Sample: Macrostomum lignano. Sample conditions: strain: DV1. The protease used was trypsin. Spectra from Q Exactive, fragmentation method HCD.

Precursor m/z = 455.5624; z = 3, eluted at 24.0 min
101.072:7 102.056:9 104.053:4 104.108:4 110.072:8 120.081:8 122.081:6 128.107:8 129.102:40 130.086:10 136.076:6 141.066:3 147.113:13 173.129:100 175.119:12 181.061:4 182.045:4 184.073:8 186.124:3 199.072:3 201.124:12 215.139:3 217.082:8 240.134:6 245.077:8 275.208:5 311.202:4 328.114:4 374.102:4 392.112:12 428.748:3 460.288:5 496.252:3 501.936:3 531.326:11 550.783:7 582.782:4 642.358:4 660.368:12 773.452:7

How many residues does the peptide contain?
The peptide has 12 residues.

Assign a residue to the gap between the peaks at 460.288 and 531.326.
A difference of 71.038 is observed; it matches alanine (A), residue mass 71.037.

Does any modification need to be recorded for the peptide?
Yes, list oxidation on M5.

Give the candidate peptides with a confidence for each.
SIDEM(ox)IEAGQKK
Conf.: 0.99

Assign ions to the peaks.
imm Q (101.07), imm E (102.06), imm M (104.05), y(1)-H2O (129.10), y(1)-NH3 (130.09), y(1) (147.11), a(2) (173.13), b(2) (201.12), internal DE-CO (217.08), internal DE (245.08), y(2) (275.21), internal DEM(ox)-H2O (374.10), internal DEM(ox) (392.11), y(4) (460.29), y(5) (531.33), y(10)-CH4SO++ (550.78), y(10)++ (582.78), y(6)-H2O (642.36), y(6) (660.37), y(7) (773.45)

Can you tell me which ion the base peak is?
It is a(2) at m/z 173.129: the first 2 residues (SI), charge 1+, minus CO.